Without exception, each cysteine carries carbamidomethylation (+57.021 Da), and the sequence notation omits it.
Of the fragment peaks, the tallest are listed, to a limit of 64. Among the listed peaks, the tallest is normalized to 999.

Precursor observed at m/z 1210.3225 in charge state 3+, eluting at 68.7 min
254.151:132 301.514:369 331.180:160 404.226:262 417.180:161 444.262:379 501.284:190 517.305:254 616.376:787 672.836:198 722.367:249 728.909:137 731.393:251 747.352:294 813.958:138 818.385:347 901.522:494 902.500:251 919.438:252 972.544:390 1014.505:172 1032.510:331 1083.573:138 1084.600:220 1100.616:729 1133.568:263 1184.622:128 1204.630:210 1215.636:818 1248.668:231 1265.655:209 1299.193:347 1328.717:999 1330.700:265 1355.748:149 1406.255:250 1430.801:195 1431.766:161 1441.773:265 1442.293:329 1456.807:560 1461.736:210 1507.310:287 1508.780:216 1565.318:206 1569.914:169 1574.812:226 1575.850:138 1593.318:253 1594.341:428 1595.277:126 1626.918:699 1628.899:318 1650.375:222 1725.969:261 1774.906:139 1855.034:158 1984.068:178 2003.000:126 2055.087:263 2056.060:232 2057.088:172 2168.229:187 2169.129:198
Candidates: {"KAMLGDMATLTGATVIAEEVGLKLDQAGLDVLGTAR": 0.99}
Bonds covered: 25 of 35; From protein: Chaperonin GroEL (groL, A0ABY6IDB0); Protein positions: 286-321; Taxon: Streptomyces peucetius; Measured neutral mass: 3627.946 Da; Residues whose order the peaks leave open: K1-M3, D6-M7, G12-V15, G28-L29, G33-R36
Peak identities: b3 = 331.180; y4 = 404.226; internal MLGD = 417.180; b4 = 444.262; b5 = 501.284; y5 = 517.305; y6 = 616.376; b14-H2O++ = 672.836; b15-H2O++ = 722.367; y14++ = 728.909; y7 = 731.393; b7 = 747.352; y16++ = 813.958; b8 = 818.385; y9 = 901.522; b9 = 919.438; y10 = 972.544; b10-H2O = 1014.505; b10 = 1032.510; y11-NH3 = 1083.573; y21++ = 1084.600; y11 = 1100.616; b11 = 1133.568; parent-NH3+++ = 1204.630; y12 = 1215.636; y25++ = 1248.668; y26++ = 1299.193; y13 = 1328.717; y27++ = 1355.748; y28++ = 1406.255; y29++ = 1441.773; y14 = 1456.807; b15 = 1461.736; b30++ = 1507.310; y15 = 1569.914; b16 = 1574.812; y32++ = 1593.318; y16 = 1626.918; y17 = 1725.969; b18 = 1774.906; y18 = 1855.034; y19 = 1984.068; b20 = 2003.000; y20 = 2055.087; y21 = 2168.229

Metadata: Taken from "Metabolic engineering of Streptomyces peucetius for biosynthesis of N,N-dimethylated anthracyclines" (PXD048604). The sample was taken from Streptomyces peucetius subsp. caesius. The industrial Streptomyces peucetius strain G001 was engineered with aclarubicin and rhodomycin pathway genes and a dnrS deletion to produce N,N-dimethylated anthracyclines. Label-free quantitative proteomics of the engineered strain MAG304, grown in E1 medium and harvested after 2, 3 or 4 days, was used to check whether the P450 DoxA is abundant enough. Proteins were subjected to digestion with trypsin. Run on Q Exactive HF, fragmented with HCD.